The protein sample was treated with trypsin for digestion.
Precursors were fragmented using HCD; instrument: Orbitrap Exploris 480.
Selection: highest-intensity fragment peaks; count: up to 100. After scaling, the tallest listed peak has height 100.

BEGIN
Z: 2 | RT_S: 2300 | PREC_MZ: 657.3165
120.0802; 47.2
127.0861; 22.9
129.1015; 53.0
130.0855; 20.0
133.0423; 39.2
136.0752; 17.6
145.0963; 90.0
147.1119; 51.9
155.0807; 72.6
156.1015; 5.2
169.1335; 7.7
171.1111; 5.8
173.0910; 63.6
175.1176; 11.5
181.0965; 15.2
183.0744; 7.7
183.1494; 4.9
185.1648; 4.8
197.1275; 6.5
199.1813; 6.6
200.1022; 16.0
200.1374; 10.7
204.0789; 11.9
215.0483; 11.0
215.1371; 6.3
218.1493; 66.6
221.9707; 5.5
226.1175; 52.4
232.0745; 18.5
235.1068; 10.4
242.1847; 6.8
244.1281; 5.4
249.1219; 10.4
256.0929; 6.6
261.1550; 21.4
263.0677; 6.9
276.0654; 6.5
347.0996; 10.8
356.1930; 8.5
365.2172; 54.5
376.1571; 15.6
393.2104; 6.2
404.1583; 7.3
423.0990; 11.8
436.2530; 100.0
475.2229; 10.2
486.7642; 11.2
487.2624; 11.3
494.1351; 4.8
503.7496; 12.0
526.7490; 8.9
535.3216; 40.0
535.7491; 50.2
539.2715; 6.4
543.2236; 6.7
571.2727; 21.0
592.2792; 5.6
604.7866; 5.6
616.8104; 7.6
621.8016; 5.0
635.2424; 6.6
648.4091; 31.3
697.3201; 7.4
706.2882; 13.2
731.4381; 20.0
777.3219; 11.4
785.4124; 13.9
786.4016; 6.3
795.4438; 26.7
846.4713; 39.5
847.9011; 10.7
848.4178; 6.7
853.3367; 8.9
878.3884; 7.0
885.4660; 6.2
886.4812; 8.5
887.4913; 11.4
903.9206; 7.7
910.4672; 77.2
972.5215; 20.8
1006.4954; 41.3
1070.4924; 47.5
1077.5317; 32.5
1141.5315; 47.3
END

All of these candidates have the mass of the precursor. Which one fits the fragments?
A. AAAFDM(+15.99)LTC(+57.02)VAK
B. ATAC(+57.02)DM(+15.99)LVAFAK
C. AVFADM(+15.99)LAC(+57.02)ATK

B (ATAC(+57.02)DM(+15.99)LVAFAK). Matched b and y fragment ions: 3 for A, 16 for B and 3 for C.

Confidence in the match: 99%
Peaks accounted for: Imm-F (120.0802); y(1)-H2O (129.1015); y(1)-NH3 (130.0855); Imm-C(cam) (133.0423); a(2) (145.0963); y(1) (147.1119); b(2)-H2O (155.0807); int VA (171.1111); b(2) (173.0910); y(2)-H2O (200.1374); int AC(+57.02)-CO (204.0789); y(2) (218.1493); b(3)-H2O (226.1175); int AC(+57.02) (232.0745); b(3) (244.1281); int DM(+15.99) (263.0677); int C(+57.02)D (276.0654); int AC(+57.02)D (347.0996); y(3) (365.2172); b(4) (404.1583); int C(+57.02)DM(+15.99) (423.0990); y(4) (436.2530); int DM(+15.99)LV (475.2229); int AC(+57.02)DM(+15.99) (494.1351); y(9)-CH4SO++ (503.7496); y(9)-H2O++ (526.7490); y(5) (535.3216); y(9)++ (535.7491); y(10)-CH4SO++ (539.2715); y(10)++ (571.2727); y(11)++ (621.8016); y(6) (648.4091); y(7)-CH4SO (731.4381); y(7) (795.4438); y(8)-CH4SO (846.4713); y(8) (910.4672); y(9)-CH4SO (1006.4954); y(9) (1070.4924); y(10)-CH4SO (1077.5317); y(10) (1141.5315)